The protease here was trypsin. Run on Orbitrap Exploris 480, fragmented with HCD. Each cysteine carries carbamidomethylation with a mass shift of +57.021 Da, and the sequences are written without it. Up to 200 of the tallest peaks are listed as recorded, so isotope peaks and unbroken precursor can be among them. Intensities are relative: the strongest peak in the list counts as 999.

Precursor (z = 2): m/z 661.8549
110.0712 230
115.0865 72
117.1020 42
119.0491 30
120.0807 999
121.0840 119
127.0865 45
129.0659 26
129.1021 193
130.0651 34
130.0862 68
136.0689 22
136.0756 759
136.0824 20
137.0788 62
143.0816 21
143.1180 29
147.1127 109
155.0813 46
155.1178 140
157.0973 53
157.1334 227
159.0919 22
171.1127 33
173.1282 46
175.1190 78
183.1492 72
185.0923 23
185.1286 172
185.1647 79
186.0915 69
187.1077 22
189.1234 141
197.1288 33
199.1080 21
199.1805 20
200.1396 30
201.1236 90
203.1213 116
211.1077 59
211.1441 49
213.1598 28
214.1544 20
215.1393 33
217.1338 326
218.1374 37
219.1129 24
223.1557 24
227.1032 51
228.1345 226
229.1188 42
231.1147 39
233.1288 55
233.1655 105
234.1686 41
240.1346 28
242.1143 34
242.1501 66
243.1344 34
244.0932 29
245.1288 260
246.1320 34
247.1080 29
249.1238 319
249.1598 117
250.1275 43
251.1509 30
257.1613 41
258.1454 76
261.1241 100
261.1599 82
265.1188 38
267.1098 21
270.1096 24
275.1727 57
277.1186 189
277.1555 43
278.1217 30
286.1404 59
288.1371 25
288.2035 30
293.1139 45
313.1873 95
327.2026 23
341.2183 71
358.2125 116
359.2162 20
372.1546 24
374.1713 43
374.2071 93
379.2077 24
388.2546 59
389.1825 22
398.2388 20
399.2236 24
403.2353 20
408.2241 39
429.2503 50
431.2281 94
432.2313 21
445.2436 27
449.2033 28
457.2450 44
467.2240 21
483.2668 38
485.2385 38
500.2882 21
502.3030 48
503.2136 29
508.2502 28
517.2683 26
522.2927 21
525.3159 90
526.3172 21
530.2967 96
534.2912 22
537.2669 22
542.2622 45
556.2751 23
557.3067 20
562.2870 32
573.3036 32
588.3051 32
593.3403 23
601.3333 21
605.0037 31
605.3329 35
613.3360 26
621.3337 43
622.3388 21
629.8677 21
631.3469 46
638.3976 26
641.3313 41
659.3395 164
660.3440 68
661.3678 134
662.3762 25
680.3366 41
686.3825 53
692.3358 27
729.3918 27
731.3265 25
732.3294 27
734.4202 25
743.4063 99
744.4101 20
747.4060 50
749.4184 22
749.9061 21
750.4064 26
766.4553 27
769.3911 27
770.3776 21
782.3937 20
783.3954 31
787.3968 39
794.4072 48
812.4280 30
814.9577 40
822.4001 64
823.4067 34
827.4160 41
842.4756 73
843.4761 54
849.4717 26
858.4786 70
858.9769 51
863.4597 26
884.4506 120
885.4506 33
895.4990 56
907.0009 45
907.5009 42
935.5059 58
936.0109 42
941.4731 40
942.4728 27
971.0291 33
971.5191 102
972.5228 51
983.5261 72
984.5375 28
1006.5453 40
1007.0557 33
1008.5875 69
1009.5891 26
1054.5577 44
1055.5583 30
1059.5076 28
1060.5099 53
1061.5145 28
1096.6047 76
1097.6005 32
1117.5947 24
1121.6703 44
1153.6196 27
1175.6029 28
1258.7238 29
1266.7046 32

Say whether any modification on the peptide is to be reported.
No.

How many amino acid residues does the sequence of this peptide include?
The peptide has 12 residues.

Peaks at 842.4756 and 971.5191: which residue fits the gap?
Between the peaks lies a gap of 129.0435, matching glutamate (E), for which the residue mass is 129.0426.

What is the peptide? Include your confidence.
ALQPYLGVEYIG
Confidence in the match: near certain

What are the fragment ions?
imm Y (136.0756), imm Y isotope (137.0788), a2 (157.1334), y2-H2O (171.1127), b2 (185.1286), y2 (189.1234), b3 (313.1873), b5-NH3 (556.2751), y5-H2O (562.2870), b5 (573.3036), b6 (686.3825), b7 (743.4063), b7 isotope (744.4101), y7 (750.4064), b8 (842.4756), b8 isotope (843.4761), b9 (971.5191), b9 isotope (972.5228)

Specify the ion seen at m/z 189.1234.
That's y2 at m/z 189.1234, in other words the last 2 residues (IG), charge 1+.

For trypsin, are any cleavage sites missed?
Missed sites: 0.

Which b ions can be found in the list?
b2, b3, b5, b6, b7, b8 and b9.